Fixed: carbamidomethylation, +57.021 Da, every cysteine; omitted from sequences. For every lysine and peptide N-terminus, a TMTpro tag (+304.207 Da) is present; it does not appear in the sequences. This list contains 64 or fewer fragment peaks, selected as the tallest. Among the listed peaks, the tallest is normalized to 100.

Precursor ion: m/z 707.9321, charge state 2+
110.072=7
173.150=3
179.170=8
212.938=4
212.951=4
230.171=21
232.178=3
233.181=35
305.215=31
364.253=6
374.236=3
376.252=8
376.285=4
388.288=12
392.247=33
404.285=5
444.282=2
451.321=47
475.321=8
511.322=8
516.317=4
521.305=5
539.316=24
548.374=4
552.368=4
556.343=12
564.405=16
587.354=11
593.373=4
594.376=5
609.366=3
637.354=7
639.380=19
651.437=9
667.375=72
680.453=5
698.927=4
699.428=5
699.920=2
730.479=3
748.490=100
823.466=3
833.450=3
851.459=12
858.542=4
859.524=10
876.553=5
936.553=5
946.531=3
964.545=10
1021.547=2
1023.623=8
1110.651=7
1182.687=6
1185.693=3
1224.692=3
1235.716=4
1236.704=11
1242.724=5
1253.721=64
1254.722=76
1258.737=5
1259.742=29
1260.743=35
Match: SFQPSLK - firm, 99%
Mass error: +1.4 ppm
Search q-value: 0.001
Protein: WD repeat- and FYVE domain-containing protein 4 (WDFY4, Q6ZS81)
Residues: 2511-2517
Organism: Homo sapiens
Termini: one end was not made by the enzyme
Order not fixed by the main ion series: none
Peak annotations:
110.072=7 <unknown>
173.150=3 <unknown>
179.170=8 <unknown>
212.938=4 <unknown>
212.951=4 <unknown>
230.171=21 <unknown>
232.178=3 <unknown>
233.181=35 <unknown>
305.215=31 <whole tag>
364.253=6 <a1>
374.236=3 <unknown>
376.252=8 <unknown>
376.285=4 <unknown>
388.288=12 <unknown>
392.247=33 <b1>
404.285=5 <unknown>
444.282=2 <unknown>
451.321=47 <y1>
475.321=8 <unknown>
511.322=8 <a2>
516.317=4 <unknown>
521.305=5 <b2-18>
539.316=24 <b2>
548.374=4 <unknown>
552.368=4 <unknown>
556.343=12 <unknown>
564.405=16 <y2>
587.354=11 <unknown>
593.373=4 <unknown>
594.376=5 <unknown>
609.366=3 <unknown>
637.354=7 <unknown>
639.380=19 <a3>
651.437=9 <y3>
667.375=72 <b3>
680.453=5 <unknown>
698.927=4 <precursor-18(2+)>
699.428=5 <precursor-18(2+) 13C>
699.920=2 <unknown>
730.479=3 <y4-18>
748.490=100 <y4>
823.466=3 <a5>
833.450=3 <b5-18>
851.459=12 <b5>
858.542=4 <y5-18>
859.524=10 <y5-17>
876.553=5 <y5>
936.553=5 <a6>
946.531=3 <b6-18>
964.545=10 <b6>
1021.547=2 <unknown>
1023.623=8 <y6>
1110.651=7 <unknown>
1182.687=6 <unknown>
1185.693=3 <unknown>
1224.692=3 <unknown>
1235.716=4 <unknown>
1236.704=11 <unknown>
1242.724=5 <unknown>
1253.721=64 <unknown>
1254.722=76 <unknown>
1258.737=5 <unknown>
1259.742=29 <unknown>
1260.743=35 <unknown>

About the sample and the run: Species: Homo sapiens. Sample conditions: material: cells; health: childhood B cell precursor acute lymphoblastic leukemia; extract: soluble protein after heat treatment; fraction: 57. Digestion protease: trypsin. Acquired on Q Exactive HF with HCD.